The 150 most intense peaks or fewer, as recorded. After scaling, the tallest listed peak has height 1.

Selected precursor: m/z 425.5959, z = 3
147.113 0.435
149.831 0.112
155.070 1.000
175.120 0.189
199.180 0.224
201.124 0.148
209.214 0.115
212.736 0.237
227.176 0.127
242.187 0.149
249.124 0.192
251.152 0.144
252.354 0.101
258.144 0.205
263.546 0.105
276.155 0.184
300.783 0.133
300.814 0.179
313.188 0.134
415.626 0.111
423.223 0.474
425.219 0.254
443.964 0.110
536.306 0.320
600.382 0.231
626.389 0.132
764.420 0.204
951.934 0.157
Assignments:
mz,ion
423.22,y3
147.11,y1
536.31,y4
258.14,y2-H2O
764.42,y6
276.16,y2
242.19,b2
626.39,b6
Peptide matches: {"LKGVIDLIFEK": "very high"}
Modifications: none; Calculated mass: 1273.7646 Da; Bonds covered: 7 of 10; Neutral mass: 1273.766 Da

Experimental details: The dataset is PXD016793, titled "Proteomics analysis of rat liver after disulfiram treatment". The sample under study is from Rattus norvegicus. Recorded for this sample: strain: Sprague-Dawley; material: liver; treatment: disulfiram; dose: 100 mg/kg body weight; medium: standard diet; time: 12 weeks. Proteins were digested with trypsin. Note that the data were acquired on Q Exactive with HCD fragmentation.